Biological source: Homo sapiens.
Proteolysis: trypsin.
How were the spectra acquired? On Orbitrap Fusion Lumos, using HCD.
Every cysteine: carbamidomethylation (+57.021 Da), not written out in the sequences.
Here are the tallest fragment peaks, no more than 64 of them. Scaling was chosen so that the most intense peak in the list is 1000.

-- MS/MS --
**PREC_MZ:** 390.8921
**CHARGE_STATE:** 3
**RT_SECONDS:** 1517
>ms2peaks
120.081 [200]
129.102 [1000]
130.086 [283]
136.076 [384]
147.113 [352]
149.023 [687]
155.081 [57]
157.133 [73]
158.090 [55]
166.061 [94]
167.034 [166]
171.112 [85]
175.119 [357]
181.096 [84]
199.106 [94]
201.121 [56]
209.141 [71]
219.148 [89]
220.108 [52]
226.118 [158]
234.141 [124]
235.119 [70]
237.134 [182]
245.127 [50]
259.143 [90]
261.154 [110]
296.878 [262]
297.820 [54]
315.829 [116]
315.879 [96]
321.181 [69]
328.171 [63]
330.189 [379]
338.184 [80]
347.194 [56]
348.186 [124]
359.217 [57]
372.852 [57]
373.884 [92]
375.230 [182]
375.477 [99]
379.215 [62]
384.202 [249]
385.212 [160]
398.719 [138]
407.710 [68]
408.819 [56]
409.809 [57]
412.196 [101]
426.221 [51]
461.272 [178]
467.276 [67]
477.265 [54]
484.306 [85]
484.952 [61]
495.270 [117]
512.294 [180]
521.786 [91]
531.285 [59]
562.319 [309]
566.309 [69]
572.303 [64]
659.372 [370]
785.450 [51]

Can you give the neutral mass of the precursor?
1169.654 Da, from (m/z − 1.00728) × 3.

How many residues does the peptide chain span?
Its length is 10 residues.

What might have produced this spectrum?
KFVHPTLSNK, probability 99%

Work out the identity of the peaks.
F immonium at 120.081, y1-H2O at 129.102, y1-NH3 at 130.086, y1 at 147.113, b2-NH3 at 259.143, y2 at 261.154, y6-H2O++ at 321.181, y6++ at 330.189, y3 at 348.186, internal FVH at 384.202, p-NH3+++ at 385.212, y7++ at 398.719, y4 at 461.272, a4 at 484.306, b4-NH3 at 495.270, b4 at 512.294, y9++ at 521.786, y5 at 562.319, y6 at 659.372

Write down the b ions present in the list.
b4.

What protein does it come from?
Receptor expression-enhancing protein 2 (REEP2, Q9BRK0), residues 90 to 99.